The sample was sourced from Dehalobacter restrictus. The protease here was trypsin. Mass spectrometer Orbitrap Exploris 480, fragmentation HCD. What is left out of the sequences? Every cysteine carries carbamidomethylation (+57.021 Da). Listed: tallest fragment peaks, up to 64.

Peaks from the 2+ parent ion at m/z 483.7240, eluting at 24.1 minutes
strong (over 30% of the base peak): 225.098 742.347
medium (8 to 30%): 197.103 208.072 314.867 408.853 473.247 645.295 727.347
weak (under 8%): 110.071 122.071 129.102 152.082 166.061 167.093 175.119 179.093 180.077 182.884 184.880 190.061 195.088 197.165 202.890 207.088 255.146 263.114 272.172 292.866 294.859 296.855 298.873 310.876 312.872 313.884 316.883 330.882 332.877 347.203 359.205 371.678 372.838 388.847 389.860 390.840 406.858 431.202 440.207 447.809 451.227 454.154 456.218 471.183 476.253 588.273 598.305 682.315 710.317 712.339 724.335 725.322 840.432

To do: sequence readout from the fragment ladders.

Given a precursor m/z of 483.7240 and a charge of 2+, the neutral mass equals 965.433 Da.

y fragments, read from the C-terminus, starting with one water and one proton (19.018):
y1 175.119: +156.101 = R
y2 272.172: +97.053 = P
y3 359.205: +87.033 = S
y4 473.247: +114.042 = N
y5 588.273: +115.026 = D
y6 645.295: +57.022 = G
y7 742.347: +97.052 = P
Mass difference, last y ion to MH+: 224.09 = a gap (could be H + S, in either order)

Partial sequence: <224.09>PGDNSPR.

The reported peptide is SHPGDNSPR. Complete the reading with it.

224.09 Da is SH, whose residues add up to 224.091.
Whole peptide: calculated 965.432 Da, measured 965.433.

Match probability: 99%
Peak labels:
175.119 y(1)
272.172 y(2)
359.205 y(3)
473.247 y(4)
588.273 y(5)
645.295 y(6)
742.347 y(7)
371.678 y(7)++
440.207 y(8)++
225.098 b(2)
255.146 y(2)-NH3
456.218 y(4)-NH3
724.335 y(7)-H2O
725.322 y(7)-NH3
431.202 y(8)-H2O++
207.088 b(2)-H2O
197.103 a(2)
471.183 internal-PGDNS
110.071 imm(H)